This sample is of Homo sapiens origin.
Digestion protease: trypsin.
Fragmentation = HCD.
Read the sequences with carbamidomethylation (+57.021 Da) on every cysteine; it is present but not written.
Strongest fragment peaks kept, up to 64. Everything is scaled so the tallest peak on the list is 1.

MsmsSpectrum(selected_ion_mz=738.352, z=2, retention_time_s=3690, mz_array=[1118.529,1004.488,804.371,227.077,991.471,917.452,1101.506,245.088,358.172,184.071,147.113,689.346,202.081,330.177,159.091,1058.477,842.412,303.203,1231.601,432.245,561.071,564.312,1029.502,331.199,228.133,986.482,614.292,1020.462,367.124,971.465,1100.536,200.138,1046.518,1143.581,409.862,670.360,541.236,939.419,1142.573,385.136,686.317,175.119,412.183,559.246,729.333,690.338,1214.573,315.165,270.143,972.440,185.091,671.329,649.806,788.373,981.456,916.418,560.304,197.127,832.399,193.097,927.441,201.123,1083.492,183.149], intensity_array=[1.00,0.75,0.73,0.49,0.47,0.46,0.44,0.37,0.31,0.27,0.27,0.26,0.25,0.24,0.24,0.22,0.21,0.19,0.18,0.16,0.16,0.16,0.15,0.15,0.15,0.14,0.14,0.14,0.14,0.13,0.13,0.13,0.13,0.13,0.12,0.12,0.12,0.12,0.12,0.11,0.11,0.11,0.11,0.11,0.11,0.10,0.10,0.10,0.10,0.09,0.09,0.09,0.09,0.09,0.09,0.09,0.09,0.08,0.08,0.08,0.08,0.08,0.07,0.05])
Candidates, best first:
1. [Carbamyl]-SNLNSLDEQEGVK, almost certain, 99%
Theoretical neutral mass: 1474.6900 Da
From protein: Gamma-glutamylcyclotransferase (GGCT, O75223)
Position in protein: 89-101
Neutral mass: 1474.689 Da
Stretches of unproven order: S1-N2, G11-V12
Fragment ions:
1118.529 y10
1004.488 y9
804.371 y7
227.077 b2-H2O
917.452 y8
1101.506 y10-NH3
245.088 b2
358.172 b3
184.071 internal NS-H2O
147.113 y1
689.346 y6
202.081 internal NS
330.177 a3
303.203 y3
432.245 y4
228.133 internal NL
986.482 y9-H2O
200.138 internal NL-CO
541.236 b5-H2O
559.246 b5
315.165 internal LNS
671.329 y6-H2O
560.304 y5
201.123 internal SL